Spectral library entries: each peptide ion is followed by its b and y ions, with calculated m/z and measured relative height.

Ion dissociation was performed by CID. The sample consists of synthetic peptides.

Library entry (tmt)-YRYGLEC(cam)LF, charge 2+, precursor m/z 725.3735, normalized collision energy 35
279.170 2 y2
385.213 5 b4^2+
393.234 7 b1
439.201 2 y3
441.755 6 b5^2+
506.277 47 b6^2+
549.335 56 b2
568.244 4 y4
586.292 100 b7^2+
642.834 82 b8^2+
681.328 5 y5
712.398 1 b3
769.419 2 b4
882.503 6 b5
901.412 1 y7
1011.546 10 b6
1057.514 3 y8
1171.577 5 b7
1284.661 3 b8

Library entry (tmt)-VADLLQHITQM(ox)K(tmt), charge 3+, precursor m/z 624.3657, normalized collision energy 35
376.276 23 y1
433.254 4 y5^2+
501.784 17 y6^2+
503.798 100 b7^2+
515.303 25 b3
523.311 11 y2
560.340 62 b8^2+
610.864 32 b9^2+
628.387 6 b4
651.370 9 y3
674.893 17 b10^2+
678.897 21 y9^2+
736.411 6 y10^2+
741.471 11 b5
748.411 8 b11^2+
752.417 55 y4
771.929 4 y11^2+
865.501 9 y5
869.529 30 b6
1002.560 2 y6
1006.588 2 b7

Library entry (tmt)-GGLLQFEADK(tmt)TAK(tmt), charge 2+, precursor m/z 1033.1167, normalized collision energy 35
344.213 5 b2
376.276 9 y1
447.313 5 y2
457.297 14 b3
546.345 3 y6^2+
548.361 7 y3
570.381 15 b4
698.440 24 b5
748.430 6 y9^2+
759.440 5 b10^2+
804.972 5 y10^2+
809.964 4 b11^2+
845.508 20 b6
861.514 4 y11^2+
890.024 8 y12^2+
905.618 100 y4
974.551 26 b7
1020.645 6 y5
1045.588 7 b8
1091.682 26 y6
1160.615 88 b9
1220.725 15 y7
1367.793 21 y8
1495.852 10 y9
1517.873 6 b10
1608.936 8 y10
1618.921 4 b11
1689.958 10 b12
1779.042 2 y12

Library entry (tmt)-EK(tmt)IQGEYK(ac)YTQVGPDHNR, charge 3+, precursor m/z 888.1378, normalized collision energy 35
289.162 2 y2
348.165 1 y6^2+
358.739 2 b2^2+
359.213 5 b1
415.281 5 b3^2+
426.221 42 y3
461.728 1 y8^2+
479.310 10 b4^2+
507.821 6 b5^2+
512.252 2 y9^2+
541.248 3 y4
572.342 30 b6^2+
593.784 3 y10^2+
638.300 17 y5
653.874 21 b7^2+
678.836 9 y11^2+
695.322 60 y6
716.471 8 b2
738.927 100 b8^2+
760.368 7 y12^2+
794.390 35 y7
820.458 61 b9^2+
824.889 23 y13^2+
829.555 12 b3
853.400 7 y14^2+
870.982 20 b10^2+
917.429 5 y15^2+
922.449 9 y8
935.012 64 b11^2+
957.613 10 b4
973.971 15 y16^2+
984.546 61 b12^2+
1013.057 27 b13^2+
1014.635 15 b5
1023.497 25 y9
1061.583 2 b14^2+
1119.096 39 b15^2+
1143.677 15 b6
1152.600 5 y17^2+
1186.560 22 y10
1187.626 21 b16^2+
1244.647 23 b17^2+
1306.741 7 b7
1356.666 5 y11
1476.846 6 b8
1519.729 4 y12
1639.910 3 b9
1740.957 2 b10
1869.016 1 b11

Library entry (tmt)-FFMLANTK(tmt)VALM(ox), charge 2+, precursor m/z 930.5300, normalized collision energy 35
524.307 8 b2
655.348 8 b3
706.412 20 b8^2+
742.414 8 y11^2+
755.946 20 b9^2+
768.432 12 b4
791.465 56 b10^2+
839.469 12 b5
848.007 100 b11^2+
907.548 8 y6
1092.628 4 y8
1205.713 4 y9

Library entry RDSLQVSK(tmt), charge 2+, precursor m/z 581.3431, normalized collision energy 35
272.135 17 b2
359.167 13 b3
376.276 30 y1
463.308 43 y2
472.251 30 b4
503.293 17 y7^2+
562.376 100 y3
600.310 9 b5
690.435 13 y4
699.378 9 b6
786.410 13 b7
803.519 17 y5
890.551 39 y6
1005.578 74 y7

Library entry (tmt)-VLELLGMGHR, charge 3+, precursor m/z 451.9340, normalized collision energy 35
175.119 5 y1
185.103 1 y3^2+
250.624 5 y4^2+
279.134 16 y5^2+
312.178 5 y2
329.239 1 b1
335.676 23 y6^2+
369.199 34 y3
392.218 10 y7^2+
442.323 7 b2
500.240 18 y4
557.261 100 y5
571.365 35 b3
590.341 5 b9^2+
670.345 12 y6
684.449 80 b4
797.533 9 b5
854.555 12 b6